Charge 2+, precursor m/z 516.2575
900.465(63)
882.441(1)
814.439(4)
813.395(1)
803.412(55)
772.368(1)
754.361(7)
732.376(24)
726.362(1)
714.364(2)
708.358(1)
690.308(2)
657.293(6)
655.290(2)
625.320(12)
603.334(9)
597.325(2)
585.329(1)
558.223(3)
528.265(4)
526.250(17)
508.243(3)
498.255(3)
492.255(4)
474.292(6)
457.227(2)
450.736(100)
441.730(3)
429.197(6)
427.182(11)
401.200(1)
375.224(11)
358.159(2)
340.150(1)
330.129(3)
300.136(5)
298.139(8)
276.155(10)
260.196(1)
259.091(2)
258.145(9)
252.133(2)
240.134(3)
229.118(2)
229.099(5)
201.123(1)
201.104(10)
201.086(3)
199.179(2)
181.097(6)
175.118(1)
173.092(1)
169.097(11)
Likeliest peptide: MPAEEVVEK [confident, 99%]
Elemental formula: C44H74N10O16S
Calculated mass: 1030.5005 Da
Mass error: -0.0 ppm
Bond coverage: 7 of 8
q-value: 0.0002
From protein: Bacterio-opsin activator (aq_2056, O67839)
Protein positions: 178-186
Organism: Aquifex aeolicus
Neutral mass: 1030.500 Da
Cleavage: one end was not made by the enzyme
Order not fixed by the main ion series: E8-K9
Labelled peaks: 450.736 y8(2+), 900.465 y8, 803.412 y7, 732.376 y6, 526.250 PAEEV internal, 625.320 PAEEVV internal, 427.182 PAEE internal, 169.097 PA internal, 375.224 y3, 276.155 y2, 201.104 a2, 258.145 y2-H2O, 603.334 y5, 298.139 PAE internal, 474.292 y4, 429.197 AEEV internal, 657.293 b6, 300.136 b3, 229.099 b2, 330.129 AEE internal, 441.730 y8-H2O(2+), 558.223 b5, 201.086 AE internal, 714.364 y6-H2O, 358.159 EEV internal, 259.091 EE internal, 229.118 EV internal, 457.227 EEVV internal, 585.329 y5-H2O, 340.150 EEV-H2O internal, 173.092 AE-CO internal, 201.123 EV-CO internal

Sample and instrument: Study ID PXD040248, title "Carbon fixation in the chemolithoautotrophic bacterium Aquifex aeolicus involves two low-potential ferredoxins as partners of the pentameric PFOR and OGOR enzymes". The origin of the sample is Aquifex aeolicus. Recorded for this sample: strain: VF5; material: cells; medium: SME mineral medium with thiosulfate under H2/CO2; time: late exponential phase; extract: total protein extract (5% SDS), S-Trap digestion. The protein sample was treated with trypsin for digestion. MS instrument: Q Exactive | fragmentation: HCD.